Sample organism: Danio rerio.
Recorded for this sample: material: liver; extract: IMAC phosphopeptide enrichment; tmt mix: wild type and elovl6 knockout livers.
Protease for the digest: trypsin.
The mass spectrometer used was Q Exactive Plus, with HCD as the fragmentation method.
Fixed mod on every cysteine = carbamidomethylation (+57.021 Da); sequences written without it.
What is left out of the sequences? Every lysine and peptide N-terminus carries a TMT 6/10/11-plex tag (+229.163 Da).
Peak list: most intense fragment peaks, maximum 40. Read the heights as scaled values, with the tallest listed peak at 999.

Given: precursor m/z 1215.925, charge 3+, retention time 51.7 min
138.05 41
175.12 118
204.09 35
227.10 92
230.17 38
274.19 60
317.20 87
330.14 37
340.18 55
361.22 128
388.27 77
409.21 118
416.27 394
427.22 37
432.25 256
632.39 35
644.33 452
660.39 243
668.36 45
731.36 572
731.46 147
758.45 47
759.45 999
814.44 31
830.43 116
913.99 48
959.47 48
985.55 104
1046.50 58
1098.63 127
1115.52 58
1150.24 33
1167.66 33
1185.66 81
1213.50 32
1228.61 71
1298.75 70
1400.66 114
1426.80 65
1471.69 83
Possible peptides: {"SVPFVPELSLQNSQASYAGDLS[Phospho]SEVSPDASVR": 0.95}
Modifications: phosphorylation on S22
Chemical formula: C152[13C]4H247N39[15N]O58P
Calculated mass: 3644.7450 Da
Share of listed intensity explained: 93%
Bond coverage: 19 of 31
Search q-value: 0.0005
Measured neutral mass: 3644.753 Da
Residues whose order the peaks leave open: P3-F4, P6-E7, N12-L21, P27-D28
Labelled peaks:
- 175.12: y1
- 274.19: y2
- 361.22: y3
- 432.25: y4
- 644.33: y6
- 731.36: y7
- 830.43: y8
- 959.47: y9
- 1046.50: y10
- 1213.50: y11
- 317.20: b1
- 416.27: b2
- 660.39: b4
- 759.45: b5
- 985.55: b7
- 1098.63: b8
- 1185.66: b9
- 1298.75: b10
- 1426.80: b11
- 1115.52: y11-H3PO4
- 1228.61: y12-H3PO4
- 1400.66: y14-H3PO4
- 1471.69: y15-H3PO4
- 1167.66: b9-H2O
- 388.27: a2
- 632.39: a4
- 731.46: a5
- 227.10: internal PE
- 330.14: internal QNS
- 340.18: internal PEL
- 427.22: internal PELS
- 668.36: internal PELSLQ
- 230.17: whole tag